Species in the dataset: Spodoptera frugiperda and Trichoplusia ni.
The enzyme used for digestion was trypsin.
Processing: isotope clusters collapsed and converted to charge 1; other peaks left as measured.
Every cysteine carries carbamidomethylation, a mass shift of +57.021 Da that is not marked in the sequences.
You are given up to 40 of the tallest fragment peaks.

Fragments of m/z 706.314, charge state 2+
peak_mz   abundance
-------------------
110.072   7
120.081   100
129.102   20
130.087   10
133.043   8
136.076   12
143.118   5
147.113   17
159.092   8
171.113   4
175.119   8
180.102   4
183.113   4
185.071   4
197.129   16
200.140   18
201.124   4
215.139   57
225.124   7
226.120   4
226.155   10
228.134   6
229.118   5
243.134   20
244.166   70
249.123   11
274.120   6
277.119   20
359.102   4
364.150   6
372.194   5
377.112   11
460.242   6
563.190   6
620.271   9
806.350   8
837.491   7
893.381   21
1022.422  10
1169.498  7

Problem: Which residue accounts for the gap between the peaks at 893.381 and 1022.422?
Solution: With a residue mass of 129.043, glutamate (E) matches the gap of 129.041.

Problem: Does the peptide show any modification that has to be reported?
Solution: No, none to report.

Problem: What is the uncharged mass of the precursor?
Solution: Taking the proton mass 1.00728 off the m/z and then multiplying by 2 gives 1410.613 Da.

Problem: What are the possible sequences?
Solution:
#1 ELFESWCTDPK (0.99)

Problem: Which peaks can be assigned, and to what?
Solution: 120.081 = imm. F, 244.166 = y2, 215.139 = a2, 893.381 = y7, 277.119 = FE internal, 129.102 = y1-H2O, 243.134 = b2, 147.113 = y1, 249.123 = FE-CO internal, 377.112 = CTD internal, 1022.422 = y8, 130.087 = y1-NH3, 226.155 = y2-H2O, 620.271 = y5, 159.092 = imm. W, 806.350 = y6, 133.043 = imm. C(cam), 1169.498 = y9, 225.124 = b2-H2O, 563.190 = ESWC internal, 364.150 = FES internal, 274.120 = SW internal, 460.242 = y4, 372.194 = b3-H2O, 359.102 = CTD-H2O internal

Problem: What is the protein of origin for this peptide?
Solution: SFRICE_006707 (SFRICE_006707, A0A2H1VQI7, Spodoptera frugiperda), residues 347 to 357 (shared; other genes: 2).

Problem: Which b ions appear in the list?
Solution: b2.

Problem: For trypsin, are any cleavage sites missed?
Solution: None.

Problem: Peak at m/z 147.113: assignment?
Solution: What appears at m/z 147.113 is y1, namely the last residue (K), charge 1+.